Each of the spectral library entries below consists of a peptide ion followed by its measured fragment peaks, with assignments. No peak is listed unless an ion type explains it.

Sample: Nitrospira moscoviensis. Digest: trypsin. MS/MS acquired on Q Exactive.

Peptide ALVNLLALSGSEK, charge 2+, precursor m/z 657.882
185.13|999 [b2]
157.13|820 [a2]
691.36|494 [y7]
804.44|480 [y8]
507.24|422 [y5]
214.12|312 [internal-VN]
620.32|258 [y6]
1031.57|247 [y10]
420.21|204 [y4]
327.20|190 [internal-LVN]
412.25|179 [internal-NLLA]
129.10|162 [y1-18]
917.53|160 [y9]
228.13|154 [internal-NL]
147.11|138 [y1]
284.19|128 [b3]
341.22|113 [internal-NLL]
200.14|105 [internal-NL-28]
398.24|101 [b4]
363.19|89 [y3]
258.14|86 [y2-18]
185.16|83 [internal-LV-28]
511.33|82 [b5]
1130.63|77 [y11]
298.21|66 [internal-LLA]
494.30|62 [b5-17]
276.15|59 [y2]
213.16|59 [internal-LV]
381.21|56 [b4-17]
130.09|53 [y1-17]
489.23|45 [y5-18]
402.20|44 [y4-18]
1014.54|43 [y10-17]
673.34|40 [y7-18]
Confidence: 0.99

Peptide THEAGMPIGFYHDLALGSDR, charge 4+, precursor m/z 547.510
175.12|999 [y1]
627.25|580 [b6]
846.43|486 [y8]
434.20|463 [y4]
496.21|459 [b5]
618.32|341 [y6]
731.40|310 [y7]
239.11|259 [b2]
492.25|193 [y9^2+]
676.33|188 [y12^2+ isotope]
1146.55|158 [y10]
675.82|154 [y12^2+]
983.48|142 [y9]
158.09|125 [y1-17]
268.17|109 [internal-PIG]
Confidence: 0.99

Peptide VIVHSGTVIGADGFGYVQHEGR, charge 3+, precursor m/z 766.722
945.45|999 [y8]
626.30|757 [y5]
725.37|745 [y6]
498.24|600 [y4]
213.16|506 [b2]
185.16|490 [a2]
1149.54|489 [y10]
232.14|469 [y2]
1392.63|468 [y13]
793.46|445 [b8]
361.18|405 [y3]
775.44|393 [b8-18]
694.38|379 [b7]
676.38|292 [b7-18]
888.43|290 [y7]
1264.56|272 [y11]
906.54|251 [b9]
237.13|247 [internal-VH]
225.10|227 [internal-HS]
449.29|227 [b4]
1092.52|216 [y9]
609.28|191 [y5-17]
473.23|180 [y8^2+]
175.12|170 [y1]
249.62|168 [y4^2+]
963.56|159 [b10]
1206.64|150 [b13]
1506.70|145 [y14 isotope]
363.19|139 [y6^2+]
357.18|138 [internal-IGAD]
421.29|130 [a4]
244.09|129 [internal-GAD]
209.14|128 [internal-VH-28]
1505.71|125 [y14]
1335.60|116 [y12]
575.27|112 [y10^2+]
608.29|111 [y5-18]
228.10|103 [internal-SGT-18]
301.11|101 [internal-GADG]
632.79|101 [y11^2+]
536.32|97 [b5]
246.11|96 [internal-SGT]
696.81|95 [y13^2+]
305.14|90 [y5-17^2+]
1410.72|81 [b15]
546.76|80 [y9^2+]
304.65|74 [y5-18^2+]
Confidence: 0.99